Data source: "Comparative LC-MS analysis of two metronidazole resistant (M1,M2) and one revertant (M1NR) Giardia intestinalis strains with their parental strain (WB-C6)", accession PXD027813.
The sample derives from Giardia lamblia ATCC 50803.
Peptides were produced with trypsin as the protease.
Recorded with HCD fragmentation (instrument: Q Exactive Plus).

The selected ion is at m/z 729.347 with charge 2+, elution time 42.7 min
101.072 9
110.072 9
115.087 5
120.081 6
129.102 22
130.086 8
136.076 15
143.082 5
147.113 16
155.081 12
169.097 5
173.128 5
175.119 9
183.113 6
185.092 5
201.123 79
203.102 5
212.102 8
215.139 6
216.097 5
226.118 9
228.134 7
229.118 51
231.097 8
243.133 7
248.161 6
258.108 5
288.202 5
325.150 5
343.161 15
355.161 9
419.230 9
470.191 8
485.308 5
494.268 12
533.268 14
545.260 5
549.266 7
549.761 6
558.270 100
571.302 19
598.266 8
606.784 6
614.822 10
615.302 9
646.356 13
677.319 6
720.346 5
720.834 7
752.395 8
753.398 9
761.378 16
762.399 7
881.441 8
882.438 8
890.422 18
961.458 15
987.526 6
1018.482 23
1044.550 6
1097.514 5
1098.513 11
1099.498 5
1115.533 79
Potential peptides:
1. DLNPGAEDLNGNTK | almost certain, 99%
Elemental formula: C59H96N18O25
Share of listed intensity explained: 71%
From protein: Small ribosomal subunit protein eS1 (GL50803_16265, A8BS79)
Location: 70-83
Taxon: Giardia intestinalis
Observed mass: 1456.679 Da
Peptide ends: one end was not made by the enzyme
Order taken from the database: D1-L2, G11-N12
Labelled peaks: {"y1-H2O": 129.10, "y1-NH3": 130.09, "y1": 147.11, "internal PG": 155.08, "a2": 201.12, "internal NP": 212.10, "internal NT": 216.10, "internal PGA": 226.12, "internal LN": 228.13, "b2": 229.12, "y2": 248.16, "internal GAE": 258.11, "b3-H2O": 325.15, "b3": 343.16, "internal PGAE": 355.16, "y4": 419.23, "internal PGAED": 470.19, "y5": 533.27, "y11-H2O++": 549.27, "y11-NH3++": 549.76, "y11++": 558.27, "y12-NH3++": 606.78, "y6": 646.36, "p-H2O++": 720.35, "p-NH3++": 720.83, "y7": 761.38, "y8": 890.42, "y9": 961.46, "y10": 1018.48, "y11-H2O": 1097.51, "y11-NH3": 1098.51, "y11": 1115.53}